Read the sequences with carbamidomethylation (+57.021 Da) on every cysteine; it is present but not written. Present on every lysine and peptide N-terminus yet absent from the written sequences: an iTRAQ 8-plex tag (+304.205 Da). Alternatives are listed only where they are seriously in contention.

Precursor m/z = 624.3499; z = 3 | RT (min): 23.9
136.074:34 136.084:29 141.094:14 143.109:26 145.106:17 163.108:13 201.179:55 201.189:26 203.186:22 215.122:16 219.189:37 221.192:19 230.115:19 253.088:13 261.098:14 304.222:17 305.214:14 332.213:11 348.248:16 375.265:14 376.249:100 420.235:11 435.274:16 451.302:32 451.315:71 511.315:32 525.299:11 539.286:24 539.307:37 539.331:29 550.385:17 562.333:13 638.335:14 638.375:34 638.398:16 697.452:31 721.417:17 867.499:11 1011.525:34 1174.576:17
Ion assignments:
y1	451.315
y2	550.385
y3	697.452
b1	376.249
b2	539.307
b3	638.375
b5	867.499
b7	1011.525
b8	1174.576
b4-H2O	721.417
a1	348.248
a2	511.315
Imm-Y	136.074
ID: AYVTQSGYFVK, probability 99%
Formula: C74[13C]14H135N19[15N]2O23; Monoisotopic mass: 1870.0450 Da; Error: -9.1 ppm; Intensity explained: 45%; Bonds covered: 8 of 10; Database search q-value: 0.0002; Source protein: ADP-ribosylhydrolase ARH1 (Adprh, Q02589); Residues: 209-219; Taxon: Rattus norvegicus; Order not fixed by the main ion series: T4-Q5, S6-G7

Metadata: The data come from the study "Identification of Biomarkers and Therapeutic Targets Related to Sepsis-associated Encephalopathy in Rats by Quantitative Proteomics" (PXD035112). The origin of the sample is Rattus norvegicus. Conditions of this sample: strain: Sprague-Dawley; material: whole brain tissue; time: 24 h after surgery; mixed groups: cecal ligation and puncture sepsis and sham surgery. Peptides were generated by digestion with trypsin. Instrument = TripleTOF 5600.